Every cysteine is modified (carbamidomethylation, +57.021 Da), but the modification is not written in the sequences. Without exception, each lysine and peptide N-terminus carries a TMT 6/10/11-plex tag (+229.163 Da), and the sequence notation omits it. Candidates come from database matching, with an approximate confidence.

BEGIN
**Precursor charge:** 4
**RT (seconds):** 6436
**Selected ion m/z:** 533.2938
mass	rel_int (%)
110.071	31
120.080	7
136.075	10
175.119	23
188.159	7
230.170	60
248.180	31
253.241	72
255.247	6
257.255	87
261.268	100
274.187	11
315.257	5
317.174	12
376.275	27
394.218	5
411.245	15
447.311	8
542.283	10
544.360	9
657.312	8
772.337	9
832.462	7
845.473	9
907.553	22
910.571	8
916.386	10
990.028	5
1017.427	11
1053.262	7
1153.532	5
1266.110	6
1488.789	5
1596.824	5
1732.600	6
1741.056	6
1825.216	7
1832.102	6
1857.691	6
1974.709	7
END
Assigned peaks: imm(H) at 110.07; y1 at 175.12; tag ion at 230.17; y2 at 274.19; y3-NH3 at 394.22; y3 at 411.25; y4 at 542.28; y5 at 657.31; y6 at 772.34; y8 at 916.39; y9 at 1017.43
First choice: KNWIITGSDDMHVR, high
PTMs: only the fixed ones
Monoisotopic mass: 2129.1457 Da
Share of listed intensity explained: 28%
Cleavages seen: 8 of 13
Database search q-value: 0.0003
Organism: Mytilus galloprovincialis

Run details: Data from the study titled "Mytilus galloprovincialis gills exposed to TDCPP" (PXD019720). The sample was taken from Mytilus galloprovincialis. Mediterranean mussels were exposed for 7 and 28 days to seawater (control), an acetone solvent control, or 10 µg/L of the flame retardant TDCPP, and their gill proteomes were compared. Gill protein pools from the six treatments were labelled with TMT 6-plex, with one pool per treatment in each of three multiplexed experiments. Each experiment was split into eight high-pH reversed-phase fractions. Conditions of this sample: run type: fraction series; material: gills; mixed conditions: control, solvent control (acetone) and TDCPP 10 µg/L at 7 and 28 days; extract: high pH reversed-phase peptide fraction; fraction: fraction 8. Cleaved with trypsin. Mass spectrometer used: LTQ Orbitrap Elite.